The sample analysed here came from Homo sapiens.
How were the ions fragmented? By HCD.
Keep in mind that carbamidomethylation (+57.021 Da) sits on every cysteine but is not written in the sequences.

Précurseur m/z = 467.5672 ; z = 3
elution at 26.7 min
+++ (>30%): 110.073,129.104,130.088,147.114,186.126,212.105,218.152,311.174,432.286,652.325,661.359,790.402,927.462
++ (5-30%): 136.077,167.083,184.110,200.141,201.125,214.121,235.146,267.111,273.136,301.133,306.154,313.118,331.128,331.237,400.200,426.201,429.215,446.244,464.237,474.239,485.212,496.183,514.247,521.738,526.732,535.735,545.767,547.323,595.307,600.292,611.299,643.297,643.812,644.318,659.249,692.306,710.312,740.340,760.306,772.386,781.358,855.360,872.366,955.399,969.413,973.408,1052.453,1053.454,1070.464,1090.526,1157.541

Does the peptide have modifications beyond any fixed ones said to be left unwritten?
No.

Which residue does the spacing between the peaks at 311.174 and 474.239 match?
The interval measures 163.065 and matches tyrosine (Y), residue mass 163.063.

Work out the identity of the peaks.
imm H at 110.07, y1-H2O at 129.10, y1-NH3 at 130.09, imm Y at 136.08, y1 at 147.11, a2 at 184.11, NV-CO internal at 186.13, y2-H2O at 200.14, y2-NH3 at 201.13, b2 at 212.11, NV internal at 214.12, y2 at 218.15, HE internal at 267.11, YH-CO internal at 273.14, YH internal at 301.13, b5²⁺ at 306.15, b3 at 311.17, NDT-H2O internal at 313.12, NDT internal at 331.13, y3 at 331.24, VYH internal at 400.20, y4 at 432.29, a4 at 446.24, y8²⁺ at 464.24, b4 at 474.24, b8²⁺ at 485.21, HEND internal at 496.18, NVYH internal at 514.25, b9-H2O²⁺ at 526.73, b9²⁺ at 535.74, y9²⁺ at 545.77, y10²⁺ at 595.31, b5 at 611.30, y11-NH3²⁺ at 643.81, y11-NH3²⁺ 13C at 644.32, y11²⁺ at 652.33, y6 at 661.36, b6 at 740.34, y7-H2O at 772.39, y7 at 790.40, y8 at 927.46, b8 at 969.41, b9-H2O at 1052.45, b9-H2O 13C at 1053.45, b9 at 1070.46, y9 at 1090.53

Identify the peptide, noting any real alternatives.
#1 PNVYHENDTIAK (confident, 99%)

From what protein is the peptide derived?
Vacuolar protein sorting-associated protein 26B (VPS26B, Q4G0F5), residues 219 to 230.

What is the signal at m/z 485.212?
The peak at m/z 485.212 is the ion b8²⁺, which here means the first 8 residues (PNVYHEND), charge 2+.